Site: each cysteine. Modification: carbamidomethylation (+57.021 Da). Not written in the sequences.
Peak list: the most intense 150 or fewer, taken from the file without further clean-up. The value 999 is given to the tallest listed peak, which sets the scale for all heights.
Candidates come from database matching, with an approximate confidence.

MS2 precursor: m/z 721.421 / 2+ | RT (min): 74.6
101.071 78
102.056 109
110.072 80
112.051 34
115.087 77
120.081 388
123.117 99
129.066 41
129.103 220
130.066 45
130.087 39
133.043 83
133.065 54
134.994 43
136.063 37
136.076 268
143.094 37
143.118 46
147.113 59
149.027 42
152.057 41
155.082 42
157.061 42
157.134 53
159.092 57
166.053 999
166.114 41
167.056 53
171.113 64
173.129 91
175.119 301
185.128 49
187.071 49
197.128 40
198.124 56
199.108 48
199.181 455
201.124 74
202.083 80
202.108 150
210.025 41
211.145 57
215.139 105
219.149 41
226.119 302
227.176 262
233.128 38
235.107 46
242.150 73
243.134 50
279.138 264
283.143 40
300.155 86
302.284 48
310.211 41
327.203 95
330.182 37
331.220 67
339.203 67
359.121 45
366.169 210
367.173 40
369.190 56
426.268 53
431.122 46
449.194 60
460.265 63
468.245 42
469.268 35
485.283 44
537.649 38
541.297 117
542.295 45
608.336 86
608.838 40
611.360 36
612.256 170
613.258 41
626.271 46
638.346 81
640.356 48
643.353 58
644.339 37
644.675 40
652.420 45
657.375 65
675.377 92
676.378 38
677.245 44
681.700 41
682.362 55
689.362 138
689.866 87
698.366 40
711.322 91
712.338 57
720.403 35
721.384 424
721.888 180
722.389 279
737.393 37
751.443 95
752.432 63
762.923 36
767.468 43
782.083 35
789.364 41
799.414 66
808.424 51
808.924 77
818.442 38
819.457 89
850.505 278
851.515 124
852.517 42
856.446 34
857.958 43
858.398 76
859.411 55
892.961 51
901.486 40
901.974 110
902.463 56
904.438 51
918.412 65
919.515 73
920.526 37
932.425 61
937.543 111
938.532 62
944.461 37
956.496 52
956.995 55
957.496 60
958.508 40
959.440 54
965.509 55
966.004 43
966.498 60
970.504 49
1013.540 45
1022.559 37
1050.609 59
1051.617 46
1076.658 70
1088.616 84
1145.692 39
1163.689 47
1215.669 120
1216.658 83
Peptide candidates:
* ILPTKVDPLVSLM(ox) - 0.60
Ions assigned: 166.053 = y1; 279.138 = y2; 366.169 = y3; 675.377 = y6; 1215.669 = y11; 608.336 = y11++; 227.176 = b2; 767.468 = b7; 102.056 = y1-CH4SO; 215.139 = y2-CH4SO; 1145.692 = b11-H2O; 199.181 = a2; 310.211 = int(PLV); 327.203 = int(PTK); 426.268 = int(PTKV); 541.297 = int(PTKVD); 167.056 = y1 M+1; 367.173 = y3 M+1; 542.295 = int(PTKVD) M+1; 608.838 = y11++ M+1; 676.378 = y6 M+1

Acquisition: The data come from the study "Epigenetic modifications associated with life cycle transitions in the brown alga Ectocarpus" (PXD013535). Organism: Ectocarpus siliculosus. The sample: strain: Ec32; material: histones from isolated nuclei; extract: acid-extracted histones, SDS-PAGE gel band, protease digest. The digesting enzyme was trypsin. Which instrument and fragmentation? Q Exactive HF-X and HCD.